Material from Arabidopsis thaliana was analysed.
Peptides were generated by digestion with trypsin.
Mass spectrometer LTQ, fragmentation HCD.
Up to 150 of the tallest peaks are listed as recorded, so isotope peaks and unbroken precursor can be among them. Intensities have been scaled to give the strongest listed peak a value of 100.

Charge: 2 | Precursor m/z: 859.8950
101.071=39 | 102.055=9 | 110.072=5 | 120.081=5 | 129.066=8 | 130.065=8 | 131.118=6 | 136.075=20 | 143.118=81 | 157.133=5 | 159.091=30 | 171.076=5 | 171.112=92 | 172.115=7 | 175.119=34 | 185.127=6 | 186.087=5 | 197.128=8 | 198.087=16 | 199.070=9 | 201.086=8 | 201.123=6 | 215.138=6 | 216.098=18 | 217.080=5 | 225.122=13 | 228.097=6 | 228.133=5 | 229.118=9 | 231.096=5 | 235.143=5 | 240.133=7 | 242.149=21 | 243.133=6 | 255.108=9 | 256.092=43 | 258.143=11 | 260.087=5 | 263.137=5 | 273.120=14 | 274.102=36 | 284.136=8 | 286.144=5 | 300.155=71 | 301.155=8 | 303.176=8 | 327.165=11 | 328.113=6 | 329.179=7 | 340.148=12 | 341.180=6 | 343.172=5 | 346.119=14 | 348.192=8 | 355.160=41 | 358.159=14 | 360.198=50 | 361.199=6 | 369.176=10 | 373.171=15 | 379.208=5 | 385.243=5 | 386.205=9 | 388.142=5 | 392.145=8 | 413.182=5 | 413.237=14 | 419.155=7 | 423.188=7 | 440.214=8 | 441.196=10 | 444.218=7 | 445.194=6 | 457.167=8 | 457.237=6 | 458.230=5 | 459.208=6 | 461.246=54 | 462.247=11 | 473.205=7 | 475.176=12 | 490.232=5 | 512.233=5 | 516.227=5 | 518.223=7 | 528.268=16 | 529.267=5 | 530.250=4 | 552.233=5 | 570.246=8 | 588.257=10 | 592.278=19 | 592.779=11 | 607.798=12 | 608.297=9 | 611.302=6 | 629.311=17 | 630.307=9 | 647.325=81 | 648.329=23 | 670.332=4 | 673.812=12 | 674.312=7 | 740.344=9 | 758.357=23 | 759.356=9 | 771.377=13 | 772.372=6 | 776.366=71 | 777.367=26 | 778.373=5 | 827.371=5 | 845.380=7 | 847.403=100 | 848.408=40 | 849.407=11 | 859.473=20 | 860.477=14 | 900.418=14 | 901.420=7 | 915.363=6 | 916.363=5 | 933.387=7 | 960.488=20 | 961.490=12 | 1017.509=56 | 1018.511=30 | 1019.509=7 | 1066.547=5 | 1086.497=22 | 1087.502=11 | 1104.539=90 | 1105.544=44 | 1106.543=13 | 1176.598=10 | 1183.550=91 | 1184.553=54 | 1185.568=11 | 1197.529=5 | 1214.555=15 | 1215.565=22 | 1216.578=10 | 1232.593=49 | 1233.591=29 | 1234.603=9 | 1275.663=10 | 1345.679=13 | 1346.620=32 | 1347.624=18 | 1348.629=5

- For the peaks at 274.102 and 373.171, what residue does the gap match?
  Here the gap is 99.069, a match for valine (V) with its residue mass of 99.068.

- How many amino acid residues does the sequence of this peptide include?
  A total of 14 residues.

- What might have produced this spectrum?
  DGTVYPWETYQGFR
Estimated confidence: 0.99

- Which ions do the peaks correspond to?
  101.071 (imm(Q)); 102.055 (imm(E)); 120.081 (imm(F)); 136.075 (imm(Y)); 159.091 (imm(W)); 175.119 (y1); 240.133 (internal GTV-H2O); 256.092 (b3-H2O); 258.143 (internal GTV); 274.102 (b3); 355.160 (b4-H2O); 361.199 (y3-H2O); 373.171 (b4); 379.208 (y3); 413.182 (internal PWE); 518.223 (b5-H2O); 592.278 (y9++); 592.779 (y9++ isotope); 670.332 (y5); 673.812 (y10++); 674.312 (y10++ isotope); 771.377 (y6); 900.418 (y7); 901.420 (y7 isotope); 1086.497 (y8); 1087.502 (y8 isotope); 1183.550 (y9); 1184.553 (y9 isotope); 1346.620 (y10); 1347.624 (y10 isotope); 1348.629 (y10 2nd isotope)

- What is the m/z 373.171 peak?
  m/z 373.171 corresponds to b4, i.e. the first 4 residues (DGTV), charge 1+.

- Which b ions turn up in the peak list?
  b3 and b4.